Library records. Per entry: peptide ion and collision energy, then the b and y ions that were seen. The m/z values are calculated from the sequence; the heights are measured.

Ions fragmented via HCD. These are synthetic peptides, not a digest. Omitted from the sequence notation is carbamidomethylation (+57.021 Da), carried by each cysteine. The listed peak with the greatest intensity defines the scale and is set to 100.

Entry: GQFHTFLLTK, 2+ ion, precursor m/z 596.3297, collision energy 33
248.1605 100 y2; 186.0873 96 b2; 147.1128 70 y1; 722.4447 57 y6; 831.4148 53 b7; 859.5036 44 y7; 430.2554 39 y7^2; 503.7896 37 y8^2
1006.5720 32 y8; 361.2445 28 y3; 944.4988 27 b8; 621.3970 24 y5; 718.3307 24 b6; 470.2146 20 b4; 571.2623 20 b5; 474.3286 15 y4
333.1557 9 b3; 1045.5465 7 b9; 286.1348 3 b5^2; 416.2110 3 b7^2; 523.2769 3 b9^2; 472.7531 2 b8^2; 567.8190 2 y9^2

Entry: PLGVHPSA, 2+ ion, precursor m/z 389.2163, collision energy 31
274.1397 100 y3; 680.3726 57 y7; 567.2885 53 y6; 504.2929 40 b5; 268.1656 36 b3; 211.1441 28 b2; 411.1987 26 y4; 367.2340 23 b4
177.0870 20 y2; 252.6501 10 b5^2; 344.6925 6 b7^2

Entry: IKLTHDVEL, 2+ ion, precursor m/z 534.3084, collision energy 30
468.7611 100 b8^2; 826.4305 52 y7; 132.1019 39 y1; 477.7664 37 y8^2; 807.4723 36 b7; 936.5149 30 b8; 954.5255 24 y8; 354.7056 23 b6^2
404.2398 23 b7^2; 242.1863 22 b2; 708.4039 21 b6; 612.2988 15 y5; 261.1445 12 y2; 713.3464 12 y6; 593.3770 9 b5; 355.2704 7 b3
360.2129 2 y3

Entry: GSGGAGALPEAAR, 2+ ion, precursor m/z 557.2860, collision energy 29
543.2885 100 y5; 784.4312 73 y8; 656.3726 37 y6; 727.4097 21 y7; 855.4683 15 y9; 330.1408 10 b5; 259.1037 7 b4; 912.4897 6 y10
969.5112 6 y11; 317.1932 5 y3; 458.1994 4 b7; 571.2834 4 b8; 145.0608 3 b2; 175.1190 3 y1; 202.0822 3 b3; 246.1561 2 y2
387.1623 2 b6; 446.2358 2 y4; 328.6899 1 y6^2

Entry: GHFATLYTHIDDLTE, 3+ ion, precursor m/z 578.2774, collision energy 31
148.0604 100 y1; 686.3200 96 b12^2; 195.0876 74 b2; 249.1081 43 y2; 342.1561 34 b3; 742.8621 16 b13^2; 514.7510 15 b9^2; 413.1932 14 b4
514.2408 8 b5; 627.3250 8 b6; 628.8066 8 b11^2; 571.2931 7 b10^2; 790.3882 4 b7; 793.3859 4 b14^2; 891.4359 4 b8; 1371.6328 3 b12
696.3381 2 y12^2; 1028.4949 2 b9; 314.1661 1 b6^2

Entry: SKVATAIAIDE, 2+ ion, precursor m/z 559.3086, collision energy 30
263.0874 100 y2; 742.4457 47 b8; 671.4086 37 b7; 148.0604 28 y1; 855.5298 21 b9; 558.3246 16 b6; 970.5568 9 b10; 376.1714 8 y3
386.2398 7 b4; 216.1343 6 b2; 447.2086 6 y4; 487.2875 5 b5; 315.2027 4 b3; 336.2080 3 b7^2; 371.7265 3 b8^2; 560.2926 2 y5

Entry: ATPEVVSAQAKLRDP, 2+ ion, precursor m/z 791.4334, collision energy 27
705.3910 100 y13^2; 733.9017 22 b14^2; 985.5425 16 y9; 1084.6110 13 y10; 498.2558 6 b5; 676.3882 6 b13^2; 699.4148 6 y6; 1183.6793 6 y11
500.2827 5 y4; 827.4734 5 y7; 592.3433 4 y11^2; 898.5105 4 y8; 387.1987 3 y3; 656.8646 3 y12^2; 684.3563 3 b7; 755.3934 3 b8
597.3243 2 b6; 1195.6681 2 b12; 1409.7747 2 y13

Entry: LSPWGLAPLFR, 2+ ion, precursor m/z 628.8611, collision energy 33
773.4669 100 y7; 528.8031 75 y9^2; 532.3242 35 y4; 603.3613 34 y5; 959.5461 32 y8; 716.4454 16 y6; 1056.5989 11 y9; 175.1190 5 y1
201.1234 5 b2; 480.2767 5 y8^2; 572.3191 5 y10^2; 541.2769 3 b5; 322.1874 1 y2

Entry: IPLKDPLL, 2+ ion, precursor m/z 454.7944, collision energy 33
398.2524 100 y7^2; 795.4974 39 y7; 664.4028 36 b6; 332.7050 32 b6^2; 585.3607 29 y5; 698.4447 28 y6; 132.1019 26 y1; 211.1441 26 b2
342.2387 22 y3; 567.3501 20 b5; 457.2657 14 y4; 777.4869 11 b7; 245.1860 8 y2; 284.1787 5 b5^2; 389.2471 3 b7^2; 452.3231 3 b4

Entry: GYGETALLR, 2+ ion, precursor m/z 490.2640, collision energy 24
759.4359 100 y7; 573.3719 41 y5; 221.0921 35 b2; 472.3242 16 y4; 278.1135 13 b3; 702.4145 11 y6; 401.2871 9 y3; 288.2030 6 y2
407.1561 6 b4; 461.7533 6 y8^2; 175.1190 5 y1; 508.2038 2 b5

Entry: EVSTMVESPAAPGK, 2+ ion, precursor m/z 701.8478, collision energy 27
301.1870 100 y3; 855.4570 64 y9; 756.3887 56 y8; 1174.5773 34 y12; 627.3461 32 y7; 986.4976 29 y10; 540.3140 26 y6; 229.1183 20 b2
548.2385 12 b5; 1087.5452 12 y11; 372.2242 10 y4; 1102.5085 9 b11; 147.1128 7 y1; 204.1343 5 y2; 316.1503 5 b3; 417.1980 5 b4
647.3069 5 b6; 493.7524 3 y10^2; 863.3815 3 b8; 443.2613 2 y5; 637.3265 2 y13^2; 776.3495 2 b7

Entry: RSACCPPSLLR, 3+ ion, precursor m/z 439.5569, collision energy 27
585.3719 100 y5; 682.4246 71 y6; 635.2388 56 b5; 341.7159 54 y6^2; 475.2082 41 b4; 488.3191 26 y4; 238.1077 17 b4^2; 315.1775 14 b3
580.7812 12 y10^2; 175.1190 11 y1; 293.1896 9 y5^2; 401.2871 6 y3; 288.2030 5 y2; 571.7759 5 b10^2; 318.1230 3 b5^2; 421.7313 2 y7^2
842.4553 2 y7; 158.0924 1 b3^2; 244.1404 1 b2